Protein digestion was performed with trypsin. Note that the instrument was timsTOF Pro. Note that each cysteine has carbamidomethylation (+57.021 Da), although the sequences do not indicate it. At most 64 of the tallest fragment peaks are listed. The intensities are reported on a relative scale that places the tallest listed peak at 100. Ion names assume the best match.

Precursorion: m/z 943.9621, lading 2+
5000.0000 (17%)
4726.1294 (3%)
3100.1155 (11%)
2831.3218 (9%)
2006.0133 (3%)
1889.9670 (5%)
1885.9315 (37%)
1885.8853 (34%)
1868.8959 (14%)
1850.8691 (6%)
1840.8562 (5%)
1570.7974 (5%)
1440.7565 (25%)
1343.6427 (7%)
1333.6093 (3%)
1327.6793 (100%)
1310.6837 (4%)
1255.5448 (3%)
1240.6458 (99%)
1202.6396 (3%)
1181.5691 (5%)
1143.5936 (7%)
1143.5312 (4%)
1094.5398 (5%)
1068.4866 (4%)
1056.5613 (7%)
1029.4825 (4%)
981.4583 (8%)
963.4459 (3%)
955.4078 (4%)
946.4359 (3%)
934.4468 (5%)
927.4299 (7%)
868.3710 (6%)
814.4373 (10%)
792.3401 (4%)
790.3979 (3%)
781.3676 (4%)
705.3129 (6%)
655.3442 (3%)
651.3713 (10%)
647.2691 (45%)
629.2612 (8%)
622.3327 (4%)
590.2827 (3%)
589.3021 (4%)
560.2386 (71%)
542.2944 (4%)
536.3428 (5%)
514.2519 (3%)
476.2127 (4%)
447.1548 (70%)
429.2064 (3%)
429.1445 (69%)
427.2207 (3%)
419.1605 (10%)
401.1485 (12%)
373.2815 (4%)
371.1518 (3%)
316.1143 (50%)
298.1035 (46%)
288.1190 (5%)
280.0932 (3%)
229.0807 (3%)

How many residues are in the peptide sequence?
16 residues in total.

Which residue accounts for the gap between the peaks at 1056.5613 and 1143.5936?
With a residue mass of 87.0320, serine (S) matches the gap of 87.0323.

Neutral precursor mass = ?
1885.910 Da, found by subtracting 1.00728 from the m/z and multiplying the difference by 2.

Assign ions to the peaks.
y3 +LIK 373.28
y4 +Y 536.34
y5 +D 651.37
y6 +Y 814.44
y8 +IE 1056.56
y9 +S 1143.59
y10 +P 1240.65
y11 +S 1327.68
y12 +I 1440.76
b2 +(ac)-GE 229.08
b3 +S 316.11
b4 +M 447.15
b5 +I 560.24
b6 +S 647.27
b3-H2O 298.10
b4-H2O 429.14
b6-H2O 629.26
a3 288.12
a4 419.16
internal PSIE 427.22
internal PSIEY 590.28
internal PSIEYD 705.31

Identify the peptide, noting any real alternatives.
(ac)-GESMISPSIEYDYLIK, 0.99

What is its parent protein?
small monomeric GTPase (EDS130_LOCUS15514, A0A814HQU3, Adineta ricciae), residues 2 to 17 (shared; other genes: 2).

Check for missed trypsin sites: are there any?
None.

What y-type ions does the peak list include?
y3, y4, y5, y6, y8, y9, y10, y11 and y12.

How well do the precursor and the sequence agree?
Error in ppm: +4.1 (calculated m/z 943.9582).